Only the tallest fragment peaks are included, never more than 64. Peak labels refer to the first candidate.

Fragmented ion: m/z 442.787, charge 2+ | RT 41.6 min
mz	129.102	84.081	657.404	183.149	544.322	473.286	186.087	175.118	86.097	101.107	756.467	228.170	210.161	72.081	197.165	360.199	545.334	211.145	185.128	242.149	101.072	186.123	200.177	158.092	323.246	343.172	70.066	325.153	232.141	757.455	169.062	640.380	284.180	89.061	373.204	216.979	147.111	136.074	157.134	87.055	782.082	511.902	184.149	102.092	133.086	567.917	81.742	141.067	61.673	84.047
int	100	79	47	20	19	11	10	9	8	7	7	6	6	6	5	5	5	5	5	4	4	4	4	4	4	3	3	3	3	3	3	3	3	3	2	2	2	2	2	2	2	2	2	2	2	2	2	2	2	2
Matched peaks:
mz,ion
175.12,y1
232.14,y2
360.20,y3
473.29,y4
544.32,y5
657.40,y6
756.47,y7
228.17,b2
158.09,y1-NH3
343.17,y3-NH3
640.38,y6-NH3
210.16,b2-H2O
211.15,b2-NH3
323.25,b3-H2O
101.11,a1
200.18,a2
72.08,Imm-V
84.08,Imm-K-NH3
86.10,Imm-L/I
101.07,Imm-Q
Putative IDs:
* KVLALQGR - 99%
Molecular formula: C39H73N13O10
Calculated mass: 883.5603 Da
Share of listed intensity explained: 54%
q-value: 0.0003
From protein: Purine nucleoside phosphorylase (SPD_0726, A0A0H2ZMH6)
Location: 74-81
Precursor neutral mass: 883.559 Da

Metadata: Species listed for the study: Streptococcus pneumoniae TIGR4 and Streptococcus pneumoniae D39. Conditions of this sample: strain: D39; genotype: wild type; material: cell lysate; extract: size-exclusion fractions 4-5, >10 kDa, SDS-PAGE band. Digest: trypsin. The mass spectrometer used was Q Exactive HF, with HCD as the fragmentation method.